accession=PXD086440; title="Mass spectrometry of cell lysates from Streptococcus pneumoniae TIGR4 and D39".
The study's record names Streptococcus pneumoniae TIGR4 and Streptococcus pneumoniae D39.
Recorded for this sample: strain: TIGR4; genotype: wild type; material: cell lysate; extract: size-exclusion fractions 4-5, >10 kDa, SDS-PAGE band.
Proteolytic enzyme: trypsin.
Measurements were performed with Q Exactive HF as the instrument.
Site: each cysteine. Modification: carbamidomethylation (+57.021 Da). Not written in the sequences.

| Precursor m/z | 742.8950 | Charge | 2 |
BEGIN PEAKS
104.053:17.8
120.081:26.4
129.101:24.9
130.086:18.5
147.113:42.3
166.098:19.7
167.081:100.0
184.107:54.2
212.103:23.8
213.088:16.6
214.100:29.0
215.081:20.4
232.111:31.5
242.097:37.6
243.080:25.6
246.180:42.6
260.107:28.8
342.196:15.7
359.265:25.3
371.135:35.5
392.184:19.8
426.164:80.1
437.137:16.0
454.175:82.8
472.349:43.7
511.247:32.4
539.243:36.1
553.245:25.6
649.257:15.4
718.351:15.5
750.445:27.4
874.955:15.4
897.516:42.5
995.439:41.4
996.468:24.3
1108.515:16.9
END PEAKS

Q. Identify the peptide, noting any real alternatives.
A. QMQTVFYDILVK (near certain, 99%)

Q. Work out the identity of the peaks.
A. y1 at 147.113 | y2 at 246.180 | y3 at 359.265 | y4 at 472.349 | y6 at 750.445 | y7 at 897.516 | b2 at 260.107 | y1-H2O at 129.101 | y1-NH3 at 130.086 | b2-H2O at 242.097 | b2-NH3 at 243.080 | b3-NH3 at 371.135 | b8-H2O at 995.439 | b9-H2O at 1108.515 | a2 at 232.111 | YDI internal at 392.184 | FYD internal at 426.164 | immonium M at 104.053 | immonium F at 120.081

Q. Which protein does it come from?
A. Isoleucine--tRNA ligase (ileS, Q04JB0, Streptococcus pneumoniae), residues 740 to 751.

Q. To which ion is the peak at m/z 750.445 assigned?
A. At m/z 750.445 the ion is y6, which denotes the last 6 residues (YDILVK), charge 1+.